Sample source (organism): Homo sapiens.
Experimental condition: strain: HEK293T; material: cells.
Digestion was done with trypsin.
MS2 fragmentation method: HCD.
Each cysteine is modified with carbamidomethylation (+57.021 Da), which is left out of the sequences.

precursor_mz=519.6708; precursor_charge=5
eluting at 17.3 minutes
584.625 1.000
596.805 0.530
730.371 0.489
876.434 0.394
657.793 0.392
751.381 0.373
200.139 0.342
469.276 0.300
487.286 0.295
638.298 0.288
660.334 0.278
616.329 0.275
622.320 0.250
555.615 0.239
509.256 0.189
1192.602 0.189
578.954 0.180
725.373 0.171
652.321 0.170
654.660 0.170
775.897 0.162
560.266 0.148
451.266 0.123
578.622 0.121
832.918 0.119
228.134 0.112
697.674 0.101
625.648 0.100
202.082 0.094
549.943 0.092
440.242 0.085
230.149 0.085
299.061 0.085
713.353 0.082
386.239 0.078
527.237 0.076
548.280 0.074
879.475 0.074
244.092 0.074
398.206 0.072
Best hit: KIGSTENISNTKEPSEKLESTSSK [high, 99%]
Modifications: none | Elemental formula: C107H184N30O44 | Calculated mass: 2593.3083 Da | Mass error: +3.6 ppm | From protein: E3 ubiquitin-protein ligase RBBP6 (RBBP6, Q7Z6E9) | Protein positions: 1218-1241 | Protein's organism: Homo sapiens | Neutral mass: 2593.318 Da
Peak assignments:
- 509.256: y5
- 638.298: y6 +E
- 751.381: y7 +L
- 879.475: y8 +K
- 440.242: y8++
- 548.280: y10++ +SE
- 1192.602: y11 +P
- 596.805: y11++
- 398.206: y11+++
- 725.373: y13++ +KE
- 775.897: y14++ +T
- 832.918: y15++ +N
- 555.615: y15+++
- 876.434: y16++ +S
- 584.625: y16+++
- 622.320: y17+++ +I
- 660.334: y18+++ +N
- 386.239: b4
- 487.286: b5 +T
- 616.329: b6 +E
- 730.371: b7 +N
- 652.321: y12-H2O++
- 469.276: b5-H2O
- 200.139: int(NI-CO)
- 202.082: int(SN)
- 228.134: int(NI)
- 230.149: int(TK)
- 244.092: int(EN)